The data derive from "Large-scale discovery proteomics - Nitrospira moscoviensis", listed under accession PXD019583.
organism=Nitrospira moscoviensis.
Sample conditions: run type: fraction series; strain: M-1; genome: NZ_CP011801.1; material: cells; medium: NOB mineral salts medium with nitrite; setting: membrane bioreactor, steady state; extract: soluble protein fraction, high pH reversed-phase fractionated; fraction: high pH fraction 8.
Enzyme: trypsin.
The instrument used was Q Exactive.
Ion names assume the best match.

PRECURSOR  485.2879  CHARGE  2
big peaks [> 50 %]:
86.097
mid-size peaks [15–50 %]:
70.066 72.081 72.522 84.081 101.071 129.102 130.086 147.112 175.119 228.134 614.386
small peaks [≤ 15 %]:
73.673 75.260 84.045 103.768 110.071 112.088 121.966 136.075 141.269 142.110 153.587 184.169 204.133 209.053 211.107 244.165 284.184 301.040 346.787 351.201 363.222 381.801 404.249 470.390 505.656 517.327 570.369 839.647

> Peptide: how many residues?
A total of 9 residues.

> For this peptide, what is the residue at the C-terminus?
K (lysine).

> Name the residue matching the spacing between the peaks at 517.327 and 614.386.
They sit 97.059 apart, and that matches proline (P) (residue mass 97.053).

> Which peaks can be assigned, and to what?
147.11: y1 +K, 404.25: y4 +GTV, 517.33: y5 +L, 614.39: y6 +P, 228.13: b2 +LN, 129.10: y1-H2O, 130.09: y1-NH3, 211.11: b2-NH3, 70.07: immonium P, 72.08: immonium V, 84.05: immonium Q-NH3, 84.08: immonium K-NH3, 86.10: immonium L/I, 101.07: immonium Q

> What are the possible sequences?
#1 LNQPLGTVK	secure

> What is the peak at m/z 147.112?
The m/z 147.112 peak is y1, meaning the last residue (K), charge 1+.

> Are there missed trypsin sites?
No.